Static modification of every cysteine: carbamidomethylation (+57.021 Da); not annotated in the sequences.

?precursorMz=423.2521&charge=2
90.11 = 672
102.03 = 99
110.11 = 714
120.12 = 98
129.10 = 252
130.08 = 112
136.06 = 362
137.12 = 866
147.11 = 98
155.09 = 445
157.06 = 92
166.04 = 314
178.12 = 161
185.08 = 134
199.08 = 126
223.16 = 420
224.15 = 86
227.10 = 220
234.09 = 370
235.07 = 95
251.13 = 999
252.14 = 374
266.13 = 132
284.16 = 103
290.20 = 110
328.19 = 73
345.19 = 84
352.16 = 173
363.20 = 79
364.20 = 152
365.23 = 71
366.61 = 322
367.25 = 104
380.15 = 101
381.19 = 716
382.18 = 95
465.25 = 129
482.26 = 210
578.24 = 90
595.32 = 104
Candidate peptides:
1. LHITEPK[Label:13C(6)15N(2)] (high, 99%)
Modifications: a heavy SILAC label on K7; Formula: C32[13C]6H64N8[15N]2O11; Calculated mass: 844.4898 Da; Mass error: -0.2 ppm; Share of listed intensity explained: 56%; From protein: Obscurin (OBSCN, Q5VST9); Residues whose order the peaks leave open: E5-P6
Identified fragments: 110.11: imm. H, 137.12: y1-H2O, 155.09: y1, 223.16: a2, 234.09: y2-H2O, 251.13: b2, 363.20: y3-H2O, 364.20: b3, 366.61: y6 2+, 381.19: y3, 382.18: y3 isotope, 465.25: b4, 482.26: y4, 595.32: y5

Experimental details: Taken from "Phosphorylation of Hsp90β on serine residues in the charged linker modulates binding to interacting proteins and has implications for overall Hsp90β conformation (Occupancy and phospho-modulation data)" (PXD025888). The analysed material came from Homo sapiens. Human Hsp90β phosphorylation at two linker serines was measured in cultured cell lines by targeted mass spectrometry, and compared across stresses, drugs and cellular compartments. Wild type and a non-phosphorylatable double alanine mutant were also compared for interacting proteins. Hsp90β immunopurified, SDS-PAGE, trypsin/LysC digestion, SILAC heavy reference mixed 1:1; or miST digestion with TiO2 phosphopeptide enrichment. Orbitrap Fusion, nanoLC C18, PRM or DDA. The measurements were made on Orbitrap Fusion. Fragment tolerance: 0.5 m/z.